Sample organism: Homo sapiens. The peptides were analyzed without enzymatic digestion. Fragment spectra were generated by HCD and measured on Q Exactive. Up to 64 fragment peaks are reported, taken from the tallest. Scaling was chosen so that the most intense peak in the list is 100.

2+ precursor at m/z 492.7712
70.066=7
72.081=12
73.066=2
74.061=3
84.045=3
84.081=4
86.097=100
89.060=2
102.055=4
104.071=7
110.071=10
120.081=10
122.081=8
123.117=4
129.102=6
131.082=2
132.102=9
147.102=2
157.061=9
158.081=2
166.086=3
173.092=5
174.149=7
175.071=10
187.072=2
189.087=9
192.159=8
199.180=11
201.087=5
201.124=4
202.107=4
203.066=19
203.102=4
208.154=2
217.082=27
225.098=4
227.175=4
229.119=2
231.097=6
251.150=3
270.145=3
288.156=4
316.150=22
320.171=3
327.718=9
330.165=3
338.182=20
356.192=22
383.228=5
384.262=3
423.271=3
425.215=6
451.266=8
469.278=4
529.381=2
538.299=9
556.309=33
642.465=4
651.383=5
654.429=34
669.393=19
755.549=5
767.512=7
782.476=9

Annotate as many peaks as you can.
y1 +L 132.102, y3 +HS 356.192, y4 +I 469.278, y5 +S 556.309, y6 +I 669.393, y7 +L 782.476, b2 +SD 203.066, b3 +L 316.150, y2-H2O 201.124, y3-H2O 338.182, y4-H2O 451.266, y5-H2O 538.299, y6-H2O 651.383, a2 175.071, a3 288.156, int LI-CO 199.180, int HS 225.098, int LI 227.175, int DL 229.119, int IH 251.150, int SIHS 425.215, Imm-L/I 86.097, Imm-H 110.071

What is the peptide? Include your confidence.
SDLISIHSL
Estimated confidence: 99%
Lower-ranked matches: none

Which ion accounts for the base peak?
What appears at m/z 86.097 is Imm-L/I, namely the immonium ion of leucine or isoleucine.

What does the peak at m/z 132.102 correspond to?
The ion y1 gives the peak at m/z 132.102; it corresponds to the last residue (L), charge 1+.

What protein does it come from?
Lymphocyte antigen 75 (LY75, O60449), residues 394 to 402.